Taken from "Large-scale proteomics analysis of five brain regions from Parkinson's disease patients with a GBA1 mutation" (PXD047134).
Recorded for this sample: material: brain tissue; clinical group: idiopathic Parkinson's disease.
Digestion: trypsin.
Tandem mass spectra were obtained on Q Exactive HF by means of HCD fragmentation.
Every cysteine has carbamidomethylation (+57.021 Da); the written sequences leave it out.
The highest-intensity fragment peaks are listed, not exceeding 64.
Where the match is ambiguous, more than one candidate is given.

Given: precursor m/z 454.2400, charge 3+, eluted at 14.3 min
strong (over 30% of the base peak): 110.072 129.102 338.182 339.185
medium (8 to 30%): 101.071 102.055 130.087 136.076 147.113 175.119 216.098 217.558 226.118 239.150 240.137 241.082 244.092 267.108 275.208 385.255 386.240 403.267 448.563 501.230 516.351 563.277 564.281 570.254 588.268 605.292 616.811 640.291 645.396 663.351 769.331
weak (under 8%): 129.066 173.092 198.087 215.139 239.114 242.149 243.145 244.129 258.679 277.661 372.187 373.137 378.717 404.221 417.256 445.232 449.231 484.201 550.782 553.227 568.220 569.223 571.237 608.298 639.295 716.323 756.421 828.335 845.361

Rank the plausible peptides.
KNEESQEIQKK (prob. 99%)

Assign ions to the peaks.
101.071 is imm. Q | 102.055 is imm. E | 129.102 is y1-H2O+ | 130.087 is y1-NH3+ | 147.113 is y1+ | 226.118 is b2-NH3+ | 243.145 is b2+ | 258.679 is y4++ | 275.208 is y2+ | 372.187 is b3+ | 373.137 is internal NEE | 378.717 is y6-NH3++ | 385.255 is y3-H2O+ | 386.240 is y3-NH3+ | 403.267 is y3+ | 448.563 is precursor-NH3+++ | 484.201 is b4-NH3+ | 501.230 is b4+ | 516.351 is y4+ | 550.782 is y9-H2O++ | 570.254 is b5-H2O+ | 571.237 is b5-NH3+ | 588.268 is b5+ | 608.298 is y10-NH3++ | 616.811 is y10++ | 645.396 is y5+ | 716.323 is b6+ | 756.421 is y6-NH3+ | 828.335 is b7-NH3+ | 845.361 is b7+

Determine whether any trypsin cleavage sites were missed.
2 missed, following K1 and K10.

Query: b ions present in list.
b2, b3, b4, b5, b6 and b7.

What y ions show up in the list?
y1, y2, y3, y4, y5 and y10.